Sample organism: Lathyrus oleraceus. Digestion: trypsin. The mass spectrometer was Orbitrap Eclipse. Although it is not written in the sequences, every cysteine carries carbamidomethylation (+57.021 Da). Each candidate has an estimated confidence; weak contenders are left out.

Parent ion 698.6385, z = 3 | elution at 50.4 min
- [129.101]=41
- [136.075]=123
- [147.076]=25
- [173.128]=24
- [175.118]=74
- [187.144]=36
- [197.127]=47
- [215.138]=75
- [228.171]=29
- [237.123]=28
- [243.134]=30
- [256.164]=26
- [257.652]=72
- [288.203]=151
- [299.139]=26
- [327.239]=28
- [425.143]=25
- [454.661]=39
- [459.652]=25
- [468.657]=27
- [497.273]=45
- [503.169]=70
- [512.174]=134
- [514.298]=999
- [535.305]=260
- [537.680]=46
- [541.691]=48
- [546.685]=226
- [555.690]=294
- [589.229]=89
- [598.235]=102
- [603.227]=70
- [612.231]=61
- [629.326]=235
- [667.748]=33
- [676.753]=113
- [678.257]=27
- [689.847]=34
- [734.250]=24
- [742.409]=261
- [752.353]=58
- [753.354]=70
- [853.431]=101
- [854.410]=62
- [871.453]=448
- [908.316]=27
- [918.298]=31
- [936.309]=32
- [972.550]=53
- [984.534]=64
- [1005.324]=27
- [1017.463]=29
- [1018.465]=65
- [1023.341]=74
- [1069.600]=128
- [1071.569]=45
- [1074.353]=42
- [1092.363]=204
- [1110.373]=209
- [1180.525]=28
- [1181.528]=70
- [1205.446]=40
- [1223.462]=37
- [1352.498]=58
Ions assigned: a2 147.076, y1 175.118, IE-CO internal 215.138, IE internal 243.134, y4 2+ 257.652, y2 288.203, b8 2+ 454.661, y4-NH3 497.273, b9-H2O 2+ 503.169, b9 2+ 512.174, y4 514.298, b10-H2O 2+ 546.685, b10 2+ 555.690, b11-H2O 2+ 603.227, b11 2+ 612.231, y5 629.326, b12-H2O 2+ 667.748, b12 2+ 676.753, b6 678.257, y6 742.409, y7 871.453, b8 908.316, y8 984.534, b9-H2O 1005.324, b9 1023.341, y9 1071.569, b10-H2O 1092.363, b10 1110.373, b11-H2O 1205.446, b11 1223.462, b12 1352.498
Candidates, best first:
- SSNHN[+0.9840]HDDDSIEIDPELR 50%
- SSN[+0.9840]HNHDDDSIEIDPELR 45%
Protein match: Uncharacterized protein (KIW84_076220, A0A9D4VXI3)
Measured neutral mass: 2092.894 Da